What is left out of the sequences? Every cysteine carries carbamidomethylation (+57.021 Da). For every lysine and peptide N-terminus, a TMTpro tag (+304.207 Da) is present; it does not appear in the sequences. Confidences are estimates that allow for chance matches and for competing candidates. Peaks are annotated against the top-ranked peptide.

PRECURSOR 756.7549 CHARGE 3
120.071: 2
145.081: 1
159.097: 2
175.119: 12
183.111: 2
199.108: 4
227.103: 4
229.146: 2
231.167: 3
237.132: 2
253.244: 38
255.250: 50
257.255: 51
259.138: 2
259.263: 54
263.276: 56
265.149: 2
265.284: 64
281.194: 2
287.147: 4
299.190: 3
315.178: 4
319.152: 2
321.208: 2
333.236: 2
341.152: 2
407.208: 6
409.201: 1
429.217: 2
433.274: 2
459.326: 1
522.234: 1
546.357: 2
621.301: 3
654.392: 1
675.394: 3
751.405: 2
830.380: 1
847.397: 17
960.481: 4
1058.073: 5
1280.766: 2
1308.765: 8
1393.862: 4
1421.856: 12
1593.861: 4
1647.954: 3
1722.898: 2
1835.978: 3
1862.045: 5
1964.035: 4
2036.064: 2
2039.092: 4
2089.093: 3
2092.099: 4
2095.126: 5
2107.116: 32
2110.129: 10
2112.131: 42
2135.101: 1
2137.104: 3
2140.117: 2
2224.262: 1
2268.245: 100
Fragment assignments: 175.119 is y1 +R | 407.208 is y3 +MT | 522.234 is y4 +D | 621.301 is y5 +V | 847.397 is y7 +PE | 960.481 is y8 +I | 1593.861 is y11 +SNK | 1722.898 is y12 +E | 1835.978 is y13 +L | 433.274 is b1 +Q | 546.357 is b2 +L | 675.394 is b3 +E | 1308.765 is b6 +SNK | 1421.856 is b7 +I | 1647.954 is b9 +PE | 1862.045 is b11 +VD | 259.138 is y2-NH3 | 830.380 is y7-NH3 | 1393.862 is a7 | 2268.245 is prec
Candidate: QLESNKIPEVDMTR
Assignment confidence: 90%
Modifications: only the fixed ones
Molecular formula: C85[13C]14H168N22[15N]4O31S
Calculated mass: 2267.2441 Da
Backbone bonds with an ion: 9 of 13

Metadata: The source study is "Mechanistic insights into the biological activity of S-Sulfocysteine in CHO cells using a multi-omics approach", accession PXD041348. Material from Cricetulus griseus was analysed. Recorded for this sample: run type: fraction series; strain: CHO-K1 GS; material: cells; extract: tryptic peptides, high pH reversed-phase fraction; fraction: fraction 3. The proteins underwent trypsin digestion. Analysis was carried out on timsTOF Pro.